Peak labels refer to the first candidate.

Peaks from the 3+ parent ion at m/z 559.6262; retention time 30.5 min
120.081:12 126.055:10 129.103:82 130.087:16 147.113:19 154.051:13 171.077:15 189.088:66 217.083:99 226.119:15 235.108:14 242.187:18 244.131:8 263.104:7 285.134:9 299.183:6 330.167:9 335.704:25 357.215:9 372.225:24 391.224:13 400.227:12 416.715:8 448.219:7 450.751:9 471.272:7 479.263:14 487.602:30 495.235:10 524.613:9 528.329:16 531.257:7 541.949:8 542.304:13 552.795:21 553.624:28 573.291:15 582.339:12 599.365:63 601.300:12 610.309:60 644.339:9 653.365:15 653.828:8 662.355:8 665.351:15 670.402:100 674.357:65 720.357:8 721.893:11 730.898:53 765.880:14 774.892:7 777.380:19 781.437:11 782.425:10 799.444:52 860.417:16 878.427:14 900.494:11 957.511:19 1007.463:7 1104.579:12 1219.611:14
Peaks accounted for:
* 120.081 = imm(F)
* 129.103 = y1-H2O
* 130.087 = y1-NH3
* 147.113 = y1
* 189.088 = a2
* 217.083 = b2
* 226.119 = int. PQ
* 235.108 = int. DF-CO
* 242.187 = int. LK
* 244.131 = int. KD
* 263.104 = int. DF
* 299.183 = int. AAR
* 330.167 = b3
* 335.704 = y6^2
* 357.215 = int. LKD
* 372.225 = y3
* 391.224 = y7-H2O^2
* 400.227 = y7^2
* 448.219 = int. KDFG
* 450.751 = y8^2
* 479.263 = y9^2
* 487.602 = y13^3
* 495.235 = b9-H2O^2
* 528.329 = y4
* 552.795 = y10^2
* 553.624 = precursor-H2O^3
* 573.291 = b5
* 582.339 = y5-NH3
* 599.365 = y5
* 601.300 = y11-H2O^2
* 610.309 = y11^2
* 665.351 = y12-H2O^2
* 670.402 = y6
* 674.357 = y12^2
* 720.357 = b6
* 721.893 = y13-H2O^2
* 730.898 = y13^2
* 765.880 = b14^2
* 777.380 = b7
* 781.437 = y7-H2O
* 782.425 = y7-NH3
* 799.444 = y7
* 860.417 = b8-H2O
* 878.427 = b8
* 900.494 = y8
* 957.511 = y9
* 1007.463 = b9
* 1104.579 = y10
* 1219.611 = y11
Sequence: SELKDFGTEAARPQK (confidence 99%)
Mods: none; Formula: C72H117N21O25; Calculated mass: 1675.8529 Da; Intensity explained: 89%; Bond coverage: 12 of 14; Protein's organism: Homo sapiens; Precursor neutral mass: 1675.857 Da; Residues whose order the peaks leave open: S1-E2, P13-Q14

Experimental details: The sample comes from Homo sapiens. Note that fragmentation was by HCD.